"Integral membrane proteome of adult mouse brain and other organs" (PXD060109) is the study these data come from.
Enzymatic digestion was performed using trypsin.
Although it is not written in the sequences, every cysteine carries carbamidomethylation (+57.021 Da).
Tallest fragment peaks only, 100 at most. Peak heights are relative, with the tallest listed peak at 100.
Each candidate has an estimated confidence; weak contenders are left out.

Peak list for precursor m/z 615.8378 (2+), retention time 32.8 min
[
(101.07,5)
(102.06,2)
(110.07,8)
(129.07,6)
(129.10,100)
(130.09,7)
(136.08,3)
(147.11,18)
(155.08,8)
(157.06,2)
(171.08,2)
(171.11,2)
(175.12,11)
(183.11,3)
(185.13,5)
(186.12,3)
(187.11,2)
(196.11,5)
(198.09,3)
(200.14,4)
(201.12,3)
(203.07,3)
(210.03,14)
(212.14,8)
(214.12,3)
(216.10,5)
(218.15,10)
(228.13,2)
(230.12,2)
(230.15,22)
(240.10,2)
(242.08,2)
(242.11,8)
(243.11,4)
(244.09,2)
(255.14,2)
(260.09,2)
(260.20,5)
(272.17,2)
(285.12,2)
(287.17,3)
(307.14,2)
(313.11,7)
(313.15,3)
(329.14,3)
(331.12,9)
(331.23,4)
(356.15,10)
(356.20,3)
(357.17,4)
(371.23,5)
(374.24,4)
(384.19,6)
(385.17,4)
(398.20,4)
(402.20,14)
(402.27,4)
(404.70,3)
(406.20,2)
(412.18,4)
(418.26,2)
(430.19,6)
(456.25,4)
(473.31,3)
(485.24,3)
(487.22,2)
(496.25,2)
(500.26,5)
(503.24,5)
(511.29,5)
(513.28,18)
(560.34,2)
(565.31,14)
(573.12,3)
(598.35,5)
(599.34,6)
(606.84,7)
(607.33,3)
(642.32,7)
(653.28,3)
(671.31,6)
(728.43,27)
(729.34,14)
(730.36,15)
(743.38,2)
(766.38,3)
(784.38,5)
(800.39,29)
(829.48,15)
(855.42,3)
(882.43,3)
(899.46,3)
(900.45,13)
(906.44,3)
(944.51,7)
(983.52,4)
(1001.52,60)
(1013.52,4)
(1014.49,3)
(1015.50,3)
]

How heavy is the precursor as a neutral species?
The calculation (m/z − 1.00728) × 2 returns 1229.661 Da.

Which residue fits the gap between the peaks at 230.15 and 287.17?
Delta = 57.02; match: glycine (G) (residue mass 57.02).

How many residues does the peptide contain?
Residue count: 13.

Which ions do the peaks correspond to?
147.11 = y1 +K | 218.15 = y2 +A | 331.23 = y3 +L | 402.27 = y4 +A | 473.31 = y5 +A | 560.34 = y6 +S | 728.43 = y8 +PA | 829.48 = y9 +T | 1001.52 = y11 +GD | 565.31 = y12++ +K | 230.15 = b2 +TK | 287.17 = b3 +G | 402.20 = b4 +D | 503.24 = b5 +T | 1013.52 = b11 | 129.10 = y1-H2O | 130.09 = y1-NH3 | 200.14 = y2-H2O | 201.12 = y2-NH3 | 983.52 = y11-H2O | 212.14 = b2-H2O | 384.19 = b4-H2O | 385.17 = b4-NH3 | 485.24 = b5-H2O | 406.20 = b9-H2O++ | 882.43 = b10-H2O | 607.33 = prec-NH3++ | 357.17 = int. TPAS | 398.20 = int. PASAA | 511.29 = int. PASAAL

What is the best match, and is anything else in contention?
TKGDTPASAALAK - 0.99